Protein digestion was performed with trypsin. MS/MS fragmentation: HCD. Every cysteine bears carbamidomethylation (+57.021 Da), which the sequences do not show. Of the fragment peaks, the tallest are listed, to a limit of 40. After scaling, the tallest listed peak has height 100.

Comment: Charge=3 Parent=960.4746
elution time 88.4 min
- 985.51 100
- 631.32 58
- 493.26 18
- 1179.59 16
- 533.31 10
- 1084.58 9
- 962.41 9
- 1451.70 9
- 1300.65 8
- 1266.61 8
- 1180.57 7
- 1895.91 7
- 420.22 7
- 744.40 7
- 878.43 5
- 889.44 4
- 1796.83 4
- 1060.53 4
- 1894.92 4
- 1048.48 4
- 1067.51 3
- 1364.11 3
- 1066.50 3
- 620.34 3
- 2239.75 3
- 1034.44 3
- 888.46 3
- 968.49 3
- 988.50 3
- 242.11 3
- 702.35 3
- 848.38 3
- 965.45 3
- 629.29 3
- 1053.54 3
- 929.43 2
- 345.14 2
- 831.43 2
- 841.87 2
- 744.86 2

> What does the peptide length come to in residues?
Its length is 26 residues.

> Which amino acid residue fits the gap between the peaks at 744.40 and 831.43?
A gap of 87.03 fits serine (S), residue mass 87.03.

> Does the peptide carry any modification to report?
No, none.

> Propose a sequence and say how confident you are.
KQYISEESTLSGQQSEVPGSIPNSWK (prob. 99%)

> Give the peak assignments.
242.11: PGS internal, 345.14: QSE internal, 420.22: b3, 493.26: y9 2+, 533.31: b4, 620.34: b5, 631.32: y5, 744.40: y6, 831.43: y7, 878.43: b7, 888.46: y8, 965.45: b8, 968.49: y9-NH3, 985.51: y9, 1066.50: b9, 1084.58: y10, 1179.59: b10, 1266.61: b11, 1300.65: y12, 1451.70: b13

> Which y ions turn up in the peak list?
y5, y6, y7, y8, y9, y10 and y12.

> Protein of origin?
DNA mismatch repair protein Mlh1 (MLH1, P40692), residues 688 to 713.

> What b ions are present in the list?
b3, b4, b5, b7, b8, b9, b10, b11 and b13.

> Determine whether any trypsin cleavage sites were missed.
1 skipped, after K1.